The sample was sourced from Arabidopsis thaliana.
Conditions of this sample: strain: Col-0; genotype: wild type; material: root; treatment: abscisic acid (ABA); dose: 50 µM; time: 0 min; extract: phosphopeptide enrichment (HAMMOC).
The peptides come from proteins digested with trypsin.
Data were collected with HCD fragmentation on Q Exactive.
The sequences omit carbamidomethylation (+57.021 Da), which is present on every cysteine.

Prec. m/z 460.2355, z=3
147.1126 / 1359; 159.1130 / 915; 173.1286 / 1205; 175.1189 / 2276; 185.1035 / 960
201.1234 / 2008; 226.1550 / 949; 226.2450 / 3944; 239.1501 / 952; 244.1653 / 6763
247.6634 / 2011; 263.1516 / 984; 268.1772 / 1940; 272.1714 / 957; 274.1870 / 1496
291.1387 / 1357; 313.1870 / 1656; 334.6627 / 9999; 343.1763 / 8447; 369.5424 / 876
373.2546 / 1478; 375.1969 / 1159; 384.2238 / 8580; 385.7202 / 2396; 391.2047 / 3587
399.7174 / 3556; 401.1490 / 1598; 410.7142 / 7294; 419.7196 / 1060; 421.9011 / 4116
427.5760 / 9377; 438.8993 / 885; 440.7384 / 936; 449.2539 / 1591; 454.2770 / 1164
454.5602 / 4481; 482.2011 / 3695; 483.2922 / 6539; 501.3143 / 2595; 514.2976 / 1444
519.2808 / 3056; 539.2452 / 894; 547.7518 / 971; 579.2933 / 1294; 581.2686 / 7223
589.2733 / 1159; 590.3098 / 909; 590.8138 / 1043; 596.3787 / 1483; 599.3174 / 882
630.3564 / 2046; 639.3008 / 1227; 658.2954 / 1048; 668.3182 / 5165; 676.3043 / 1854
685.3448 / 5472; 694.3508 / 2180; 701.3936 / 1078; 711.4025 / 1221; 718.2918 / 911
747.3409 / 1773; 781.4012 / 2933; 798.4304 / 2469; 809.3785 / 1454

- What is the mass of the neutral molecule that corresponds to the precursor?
  The expression (m/z − 1.00728) × 3 evaluates to 1377.685 Da.

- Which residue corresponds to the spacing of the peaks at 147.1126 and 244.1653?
  Observed difference: 97.0527. Matching residue: proline (P). Residue mass: 97.0528.

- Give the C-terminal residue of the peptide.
  Lysine, K.

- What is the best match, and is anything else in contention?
  KRPGMDIVAS[Phospho]PK - 0.99

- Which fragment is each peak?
  147.1126 (y1), 226.1550 (y2-H2O), 244.1653 (y2), 268.1772 (b2-NH3), 291.1387 (y5++), 313.1870 (y3-H3PO4), 334.6627 (b6-NH3++), 343.1763 (b6++), 384.2238 (y4-H3PO4), 391.2047 (b7-NH3++), 399.7174 (b7++), 401.1490 (PGMD internal), 427.5760 (p-H3PO4+++), 440.7384 (b8-NH3++), 449.2539 (b8++), 454.5602 (p-NH3+++), 482.2011 (y4), 483.2922 (y5-H3PO4), 519.2808 (b10-H3PO4++), 547.7518 (y10++), 581.2686 (y5), 596.3787 (y6-H3PO4), 668.3182 (b6-NH3), 685.3448 (b6), 694.3508 (y6), 711.4025 (y7-H3PO4), 781.4012 (b7-NH3), 798.4304 (b7), 809.3785 (y7)